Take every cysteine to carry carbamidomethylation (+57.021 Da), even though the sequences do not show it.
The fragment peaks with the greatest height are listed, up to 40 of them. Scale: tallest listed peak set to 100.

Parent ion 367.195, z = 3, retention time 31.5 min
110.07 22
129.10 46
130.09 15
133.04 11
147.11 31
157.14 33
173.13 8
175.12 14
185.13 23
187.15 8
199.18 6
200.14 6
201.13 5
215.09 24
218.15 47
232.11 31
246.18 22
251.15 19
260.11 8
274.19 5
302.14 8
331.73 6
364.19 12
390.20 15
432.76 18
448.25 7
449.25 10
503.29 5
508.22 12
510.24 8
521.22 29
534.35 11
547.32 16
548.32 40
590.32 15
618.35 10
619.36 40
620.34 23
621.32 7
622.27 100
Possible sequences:
1. CVLHSIGDAK - secure
Share of listed intensity explained: 35%
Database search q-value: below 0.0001
Neutral mass: 1098.563 Da
Residues the ladder does not order: C1-V2, G7-D8
Annotated peaks:
110.07 22 H immonium
129.10 46 y1-H2O
130.09 15 y1-NH3
133.04 11 a1
147.11 31 y1
157.14 33 unknown
173.13 8 unknown
175.12 14 unknown
185.13 23 unknown
187.15 8 unknown
199.18 6 unknown
200.14 6 y2-H2O
201.13 5 y2-NH3
215.09 24 unknown
218.15 47 y2
232.11 31 a2
246.18 22 unknown
251.15 19 unknown
260.11 8 b2
274.19 5 unknown
302.14 8 unknown
331.73 6 unknown
364.19 12 y7^2
390.20 15 y4
432.76 18 unknown
448.25 7 unknown
449.25 10 unknown
503.29 5 y5
508.22 12 unknown
510.24 8 unknown
521.22 29 unknown
534.35 11 unknown
547.32 16 unknown
548.32 40 unknown
590.32 15 y6
618.35 10 unknown
619.36 40 unknown
620.34 23 unknown
621.32 7 unknown
622.27 100 unknown

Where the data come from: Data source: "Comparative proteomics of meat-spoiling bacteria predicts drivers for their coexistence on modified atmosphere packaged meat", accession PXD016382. The peptides result from digestion with trypsin. The measurements used Q Exactive HF-X as the mass spectrometer and HCD for fragmentation.